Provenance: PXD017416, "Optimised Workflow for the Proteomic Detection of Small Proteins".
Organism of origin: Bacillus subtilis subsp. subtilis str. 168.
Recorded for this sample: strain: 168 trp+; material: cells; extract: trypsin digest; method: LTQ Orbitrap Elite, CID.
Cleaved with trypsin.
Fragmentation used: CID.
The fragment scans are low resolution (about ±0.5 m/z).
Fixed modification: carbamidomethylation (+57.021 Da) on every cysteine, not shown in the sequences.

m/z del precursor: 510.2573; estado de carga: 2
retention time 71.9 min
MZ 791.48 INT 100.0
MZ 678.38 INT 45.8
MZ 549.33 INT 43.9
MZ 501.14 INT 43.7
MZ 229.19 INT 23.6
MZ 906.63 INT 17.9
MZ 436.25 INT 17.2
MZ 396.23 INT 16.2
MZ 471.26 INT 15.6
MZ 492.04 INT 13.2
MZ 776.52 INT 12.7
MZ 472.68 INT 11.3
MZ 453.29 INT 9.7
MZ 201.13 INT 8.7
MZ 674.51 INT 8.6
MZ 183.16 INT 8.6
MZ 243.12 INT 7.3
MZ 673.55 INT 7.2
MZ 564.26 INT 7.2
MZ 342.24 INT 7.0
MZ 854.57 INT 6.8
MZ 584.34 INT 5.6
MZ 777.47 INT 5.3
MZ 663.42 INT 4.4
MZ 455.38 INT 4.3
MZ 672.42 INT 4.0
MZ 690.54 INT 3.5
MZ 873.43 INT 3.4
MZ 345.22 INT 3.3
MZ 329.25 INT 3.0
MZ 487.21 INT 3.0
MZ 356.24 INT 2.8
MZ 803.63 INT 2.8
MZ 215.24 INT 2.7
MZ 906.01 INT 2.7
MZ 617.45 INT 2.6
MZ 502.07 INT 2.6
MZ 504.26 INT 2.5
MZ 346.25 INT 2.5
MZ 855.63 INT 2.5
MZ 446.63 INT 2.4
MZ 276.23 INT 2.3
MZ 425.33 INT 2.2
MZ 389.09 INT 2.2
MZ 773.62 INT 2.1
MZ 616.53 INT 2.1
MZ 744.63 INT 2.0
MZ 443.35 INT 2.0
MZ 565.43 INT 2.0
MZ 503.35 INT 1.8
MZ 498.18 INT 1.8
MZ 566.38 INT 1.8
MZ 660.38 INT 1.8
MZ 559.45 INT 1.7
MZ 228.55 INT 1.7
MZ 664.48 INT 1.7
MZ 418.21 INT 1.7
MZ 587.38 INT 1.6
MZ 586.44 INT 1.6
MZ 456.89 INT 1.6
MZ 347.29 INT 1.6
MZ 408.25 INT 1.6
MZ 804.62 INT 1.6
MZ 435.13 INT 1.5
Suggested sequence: LDLELCEK 99%
Modified residues: only the fixed ones
Elemental formula: C43H74N10O16S
Theoretical neutral mass: 1018.5005 Da
Error: -0.4 ppm
Protein: Inosose isomerase (iolI, P42419)
Species: Bacillus subtilis
Order not shown by the fragments: none
Fragment assignments: a2 = 201.13, b2 = 229.19, y2 = 276.23, b3 = 342.24, y6++ = 396.23, y3 = 436.25, a4 = 443.35, b4-H2O = 453.29, b4 = 471.26, prec-H2O++ = 501.14, y4 = 549.33, b5 = 584.34, y5 = 678.38, y6 = 791.48, b7 = 873.43, y7 = 906.63